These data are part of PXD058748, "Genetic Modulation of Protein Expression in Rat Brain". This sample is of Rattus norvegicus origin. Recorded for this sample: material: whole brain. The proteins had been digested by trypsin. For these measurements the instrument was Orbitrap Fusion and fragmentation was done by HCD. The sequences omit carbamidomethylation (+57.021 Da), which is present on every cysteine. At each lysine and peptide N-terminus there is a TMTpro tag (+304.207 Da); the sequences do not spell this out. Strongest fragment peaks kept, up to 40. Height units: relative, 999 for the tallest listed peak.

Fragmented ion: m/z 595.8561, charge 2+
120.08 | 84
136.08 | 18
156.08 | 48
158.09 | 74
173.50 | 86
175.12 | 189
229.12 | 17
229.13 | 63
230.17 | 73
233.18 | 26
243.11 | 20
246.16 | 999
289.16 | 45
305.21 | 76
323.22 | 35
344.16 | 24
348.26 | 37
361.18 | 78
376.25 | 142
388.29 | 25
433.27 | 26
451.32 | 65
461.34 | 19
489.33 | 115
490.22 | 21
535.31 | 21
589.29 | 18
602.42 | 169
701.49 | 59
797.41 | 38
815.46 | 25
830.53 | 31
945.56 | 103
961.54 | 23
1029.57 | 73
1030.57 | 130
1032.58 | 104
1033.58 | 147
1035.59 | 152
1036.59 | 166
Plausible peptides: {"ALLVEDAR": "confident"}
Intensity explained: 62%
Bond coverage: 7 of 7
Precursor neutral mass: 1189.698 Da
Residues whose order the peaks leave open: none
Identified fragments: y2 at 246.16, y1 at 175.12, b3 at 602.42, b1 at 376.25, b2 at 489.33, b6 at 945.56, y3 at 361.18, tag ion at 305.21, y1-17 at 158.09, y2-17 at 229.13, b4 at 701.49, a1 at 348.26, b5 at 830.53, y7 at 815.46, y3-17 at 344.16, y4 at 490.22, a2 at 461.34, y5 at 589.29, int. VE at 229.12